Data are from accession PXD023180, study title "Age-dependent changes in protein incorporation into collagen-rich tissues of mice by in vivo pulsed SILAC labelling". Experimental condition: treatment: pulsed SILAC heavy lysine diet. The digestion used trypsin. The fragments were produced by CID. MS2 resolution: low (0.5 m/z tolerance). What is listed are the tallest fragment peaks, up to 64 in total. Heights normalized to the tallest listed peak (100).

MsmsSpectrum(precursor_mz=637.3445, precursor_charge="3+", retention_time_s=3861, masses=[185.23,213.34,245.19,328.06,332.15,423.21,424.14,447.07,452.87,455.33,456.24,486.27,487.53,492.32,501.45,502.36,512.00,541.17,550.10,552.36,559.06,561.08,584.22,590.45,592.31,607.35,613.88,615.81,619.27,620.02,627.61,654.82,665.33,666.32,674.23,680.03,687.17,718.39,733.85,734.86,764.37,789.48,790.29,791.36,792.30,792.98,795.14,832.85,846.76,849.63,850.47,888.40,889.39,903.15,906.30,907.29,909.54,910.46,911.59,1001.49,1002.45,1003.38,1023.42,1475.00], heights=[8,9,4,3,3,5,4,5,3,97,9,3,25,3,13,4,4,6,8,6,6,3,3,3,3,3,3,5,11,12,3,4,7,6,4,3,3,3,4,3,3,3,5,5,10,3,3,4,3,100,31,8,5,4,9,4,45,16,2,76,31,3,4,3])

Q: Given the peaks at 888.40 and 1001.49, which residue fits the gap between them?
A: Observed difference: 113.09. Matching residue: leucine or isoleucine (L/I). Residue mass: 113.08.

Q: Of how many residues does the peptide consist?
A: Peptide length = 16 residues.

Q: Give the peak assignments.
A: y5 552.36, y6 +L 665.33, y8 +PM[Oxidation] 909.54, y8(2+) 455.33, y9(2+) +L 512.00, y12(2+) +EHF 718.39, y13(2+) +F 792.30, y14(2+) +D 849.63, y15(2+) +L 906.30, b3 +VLD 328.06, b7 888.40, b8 +L 1001.49, b8(2+) 501.45, b9(2+) +P 550.10, b11(2+) +M[Oxidation]L 680.03, b8-18(2+) 492.32, a2 185.23, b7 isotope 889.39, y8 isotope 910.46, b8 isotope 1002.45

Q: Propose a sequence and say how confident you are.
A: VLDFEHFLPM[Oxidation]LQTVAK[Label:13C(6)] - 90%; or VLDFEHFLP[Oxidation]MLQTVAK[Label:13C(6)] - 5%
These differ only in where the modification sits.

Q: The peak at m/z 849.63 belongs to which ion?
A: The signal at m/z 849.63 corresponds to y14(2+), namely the last 14 residues (DFEHFLPMLQTVAK), charge 2+.

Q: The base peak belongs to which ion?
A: mz=849.63; ion=y14(2+); description=the last 14 residues (DFEHFLPMLQTVAK), charge 2+

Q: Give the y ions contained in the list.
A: y5, y6, y8, y9, y12, y13, y14 and y15.

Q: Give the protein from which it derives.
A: Myosin light polypeptide 6 (Myl6, Q60605), residues 64 to 79.